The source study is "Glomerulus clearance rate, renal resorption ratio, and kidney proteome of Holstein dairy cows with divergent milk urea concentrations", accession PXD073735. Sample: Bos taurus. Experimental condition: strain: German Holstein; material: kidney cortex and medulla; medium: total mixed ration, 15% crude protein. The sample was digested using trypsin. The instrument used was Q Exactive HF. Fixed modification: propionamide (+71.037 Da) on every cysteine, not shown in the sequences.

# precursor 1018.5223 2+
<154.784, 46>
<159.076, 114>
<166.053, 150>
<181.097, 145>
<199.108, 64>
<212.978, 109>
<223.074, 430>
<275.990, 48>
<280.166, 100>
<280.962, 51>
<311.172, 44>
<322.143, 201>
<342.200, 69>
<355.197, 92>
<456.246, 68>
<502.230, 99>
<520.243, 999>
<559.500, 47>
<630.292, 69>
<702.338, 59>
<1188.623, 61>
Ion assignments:
y1+: 166.05
y2+: 223.07
y3+: 322.14
y5+: 520.24
b3+: 342.20
b11+: 1188.62
y2-CH4SO+: 159.08
y5-CH4SO+: 456.25
y5-H2O+: 502.23
y6-H2O+: 630.29
internal PT-H2O: 181.10
internal PT: 199.11
internal PTVG: 355.20
Hits:
1) LLDFGSLSNLQVTQPTVGM[+15.9949] | high
Modifications: oxidation on M19
Intensity explained: 84%
Cleavages seen: 6 of 18
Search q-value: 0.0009
Neutral mass: 2035.030 Da
Termini: one end was not made by the enzyme
Order not fixed by the main ion series: L1-D3, F4-Q11, V12-Q14, P15-T16